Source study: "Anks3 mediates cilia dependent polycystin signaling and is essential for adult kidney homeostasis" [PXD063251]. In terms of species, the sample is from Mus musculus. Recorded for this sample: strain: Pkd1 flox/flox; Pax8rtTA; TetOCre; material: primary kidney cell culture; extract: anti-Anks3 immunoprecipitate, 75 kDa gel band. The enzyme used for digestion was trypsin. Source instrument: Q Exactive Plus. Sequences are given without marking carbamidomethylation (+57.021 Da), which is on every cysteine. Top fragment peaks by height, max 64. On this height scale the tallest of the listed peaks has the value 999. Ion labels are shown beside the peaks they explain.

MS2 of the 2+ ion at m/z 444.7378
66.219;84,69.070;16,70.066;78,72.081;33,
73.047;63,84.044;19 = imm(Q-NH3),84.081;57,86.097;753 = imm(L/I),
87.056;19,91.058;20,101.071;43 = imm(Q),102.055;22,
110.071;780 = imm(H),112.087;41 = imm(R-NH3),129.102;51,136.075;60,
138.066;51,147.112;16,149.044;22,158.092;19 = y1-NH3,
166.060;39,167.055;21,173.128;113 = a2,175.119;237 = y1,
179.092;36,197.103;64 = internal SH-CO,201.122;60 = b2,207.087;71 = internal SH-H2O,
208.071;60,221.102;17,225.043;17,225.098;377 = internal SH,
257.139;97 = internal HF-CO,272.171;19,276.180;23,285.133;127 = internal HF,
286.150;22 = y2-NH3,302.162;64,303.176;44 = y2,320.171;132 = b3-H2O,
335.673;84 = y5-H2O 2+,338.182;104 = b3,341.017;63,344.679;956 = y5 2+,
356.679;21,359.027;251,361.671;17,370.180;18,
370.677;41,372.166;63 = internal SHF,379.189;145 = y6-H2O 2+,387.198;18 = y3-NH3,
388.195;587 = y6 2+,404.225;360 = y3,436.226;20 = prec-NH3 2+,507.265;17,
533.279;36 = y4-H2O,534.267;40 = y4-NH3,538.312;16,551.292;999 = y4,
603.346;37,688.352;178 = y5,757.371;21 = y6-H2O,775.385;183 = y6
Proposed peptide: ISHFTQR (0.99)
Formula: C39H61N13O11 | Theoretical neutral mass: 887.4613 Da | Precursor error: -0.3 ppm | Explained intensity: 83% | Bonds covered: 6 of 6 | From protein: RNA polymerase II elongation factor ELL (Ell, O08856) | Location: 330-336 | Taxon: Mus musculus | Precursor neutral mass: 887.461 Da | Order not fixed by the main ion series: none